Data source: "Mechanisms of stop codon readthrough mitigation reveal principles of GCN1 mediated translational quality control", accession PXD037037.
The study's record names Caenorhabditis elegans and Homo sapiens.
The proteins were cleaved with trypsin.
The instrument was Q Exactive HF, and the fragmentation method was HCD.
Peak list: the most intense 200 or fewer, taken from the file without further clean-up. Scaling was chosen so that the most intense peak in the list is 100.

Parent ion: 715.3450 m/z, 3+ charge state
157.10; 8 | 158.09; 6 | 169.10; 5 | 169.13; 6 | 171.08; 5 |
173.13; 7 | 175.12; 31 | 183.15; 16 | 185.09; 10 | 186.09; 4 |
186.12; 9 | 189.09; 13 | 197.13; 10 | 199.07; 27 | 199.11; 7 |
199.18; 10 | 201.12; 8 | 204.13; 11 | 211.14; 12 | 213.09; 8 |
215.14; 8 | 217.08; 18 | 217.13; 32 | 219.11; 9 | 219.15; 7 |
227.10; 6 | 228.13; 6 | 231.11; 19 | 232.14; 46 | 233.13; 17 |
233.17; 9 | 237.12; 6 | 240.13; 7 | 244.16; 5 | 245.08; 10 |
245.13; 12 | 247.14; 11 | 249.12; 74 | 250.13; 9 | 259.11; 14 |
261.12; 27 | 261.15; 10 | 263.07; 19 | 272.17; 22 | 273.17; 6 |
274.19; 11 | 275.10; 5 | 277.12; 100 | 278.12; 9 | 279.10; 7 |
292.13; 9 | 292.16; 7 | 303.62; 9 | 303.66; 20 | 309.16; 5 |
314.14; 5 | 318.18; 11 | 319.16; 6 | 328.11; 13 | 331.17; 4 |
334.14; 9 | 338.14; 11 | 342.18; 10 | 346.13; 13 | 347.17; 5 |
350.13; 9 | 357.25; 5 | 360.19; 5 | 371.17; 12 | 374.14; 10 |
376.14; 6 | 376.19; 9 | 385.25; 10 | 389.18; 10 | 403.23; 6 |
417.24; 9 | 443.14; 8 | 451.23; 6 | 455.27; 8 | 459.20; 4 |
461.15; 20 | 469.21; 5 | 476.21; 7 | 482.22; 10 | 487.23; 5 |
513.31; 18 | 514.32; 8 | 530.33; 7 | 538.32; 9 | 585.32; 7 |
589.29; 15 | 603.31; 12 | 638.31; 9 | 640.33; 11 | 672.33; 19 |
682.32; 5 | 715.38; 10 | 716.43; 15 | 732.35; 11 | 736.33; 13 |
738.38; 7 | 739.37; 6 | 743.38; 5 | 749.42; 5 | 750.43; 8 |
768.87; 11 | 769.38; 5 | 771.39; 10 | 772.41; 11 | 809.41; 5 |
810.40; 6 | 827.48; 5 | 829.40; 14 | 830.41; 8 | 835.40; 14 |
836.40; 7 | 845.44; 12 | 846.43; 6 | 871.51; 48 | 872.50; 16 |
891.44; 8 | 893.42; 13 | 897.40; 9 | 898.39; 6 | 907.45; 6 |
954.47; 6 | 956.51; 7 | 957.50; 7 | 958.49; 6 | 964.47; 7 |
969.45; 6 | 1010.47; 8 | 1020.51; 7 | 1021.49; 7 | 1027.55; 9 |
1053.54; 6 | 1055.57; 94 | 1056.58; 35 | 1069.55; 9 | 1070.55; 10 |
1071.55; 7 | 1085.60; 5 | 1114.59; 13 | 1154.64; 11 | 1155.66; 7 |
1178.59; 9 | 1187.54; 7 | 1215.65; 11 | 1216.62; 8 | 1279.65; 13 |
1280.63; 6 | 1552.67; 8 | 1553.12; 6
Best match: EFSPFGSITSAK(cam)VM(ox)LEDGR
Confidence in the match: probable
Formula: C93H146N24O32S
Precursor mass error: -5.8 ppm
Cleavages seen: 12 of 18
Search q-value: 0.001
Source protein: Polyadenylate-binding protein 4 (PABPC4, Q13310)
Protein positions: 313-331
Order not fixed by the main ion series: E1-F2, S3-F5, G6-I8, S10-A11
Peak assignments:
y1 175.12
y2 232.14
y3 347.17
y4 476.21
y5 589.29
y6 736.33
y7 835.40
y8 1020.51
y10 1178.59
y11 1279.65
y11(2+) 640.33
y14(2+) 768.87
b2 277.12
y1-17 158.09
y6-64 672.33
y7-64 771.39
y8-64 956.51
y9-64 1027.55
y10-64 1114.59
b2-18 259.11
a2 249.12
internal FGS 292.13
internal SPFG 389.18
a2 13C 250.13
b2 13C 278.12
y14(2+) 13C 769.38
y7 13C 836.40